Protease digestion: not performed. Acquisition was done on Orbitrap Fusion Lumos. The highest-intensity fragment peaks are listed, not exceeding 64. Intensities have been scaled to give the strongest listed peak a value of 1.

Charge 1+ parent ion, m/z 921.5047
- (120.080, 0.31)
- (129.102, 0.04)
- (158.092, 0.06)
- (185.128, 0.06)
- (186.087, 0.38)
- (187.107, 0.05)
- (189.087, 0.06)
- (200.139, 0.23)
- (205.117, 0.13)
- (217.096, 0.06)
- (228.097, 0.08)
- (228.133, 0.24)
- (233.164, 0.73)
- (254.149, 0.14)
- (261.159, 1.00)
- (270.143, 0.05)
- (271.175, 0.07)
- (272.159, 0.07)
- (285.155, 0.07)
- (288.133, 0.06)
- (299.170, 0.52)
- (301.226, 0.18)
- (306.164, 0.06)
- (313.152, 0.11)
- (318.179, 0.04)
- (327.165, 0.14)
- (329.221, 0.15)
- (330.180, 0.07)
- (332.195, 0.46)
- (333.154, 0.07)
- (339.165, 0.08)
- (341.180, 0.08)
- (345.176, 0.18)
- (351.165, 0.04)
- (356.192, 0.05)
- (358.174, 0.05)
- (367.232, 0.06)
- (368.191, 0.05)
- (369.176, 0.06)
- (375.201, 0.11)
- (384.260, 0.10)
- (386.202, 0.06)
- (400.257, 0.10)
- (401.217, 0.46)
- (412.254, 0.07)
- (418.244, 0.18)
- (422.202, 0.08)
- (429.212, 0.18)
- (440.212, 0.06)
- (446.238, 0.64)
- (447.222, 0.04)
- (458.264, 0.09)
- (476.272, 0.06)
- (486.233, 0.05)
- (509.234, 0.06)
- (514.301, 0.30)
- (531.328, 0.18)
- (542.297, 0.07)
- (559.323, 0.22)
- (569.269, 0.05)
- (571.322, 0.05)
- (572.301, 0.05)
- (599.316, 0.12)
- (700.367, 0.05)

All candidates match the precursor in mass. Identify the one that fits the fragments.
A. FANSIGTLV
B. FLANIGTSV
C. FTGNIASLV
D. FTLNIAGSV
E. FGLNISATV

Answer: B

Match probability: 99%
Peak identities: 120.080 [imm(F)], 158.092 [int(AN-CO)], 185.128 [int(LA)], 186.087 [int(AN)], 187.107 [y(2)-H2O], 189.087 [int(TS)], 200.139 [int(NI-CO)], 205.117 [y(2)], 228.133 [int(NI)], 233.164 [a(2)], 254.149 [int(IGT-H2O)], 261.159 [b(2)], 272.159 [int(IGT)], 285.155 [int(NIG)], 299.170 [int(LAN)], 306.164 [y(3)], 332.195 [b(3)], 345.176 [y(4)-H2O], 356.192 [int(ANIG)], 386.202 [int(NIGT)], 412.254 [int(LANI)], 418.244 [a(4)], 429.212 [b(4)-NH3], 446.238 [b(4)], 458.264 [y(5)-H2O], 476.272 [y(5)], 531.328 [a(5)], 542.297 [b(5)-NH3], 559.323 [b(5)], 572.301 [y(6)-H2O], 599.316 [b(6)-NH3], 700.367 [b(7)-NH3]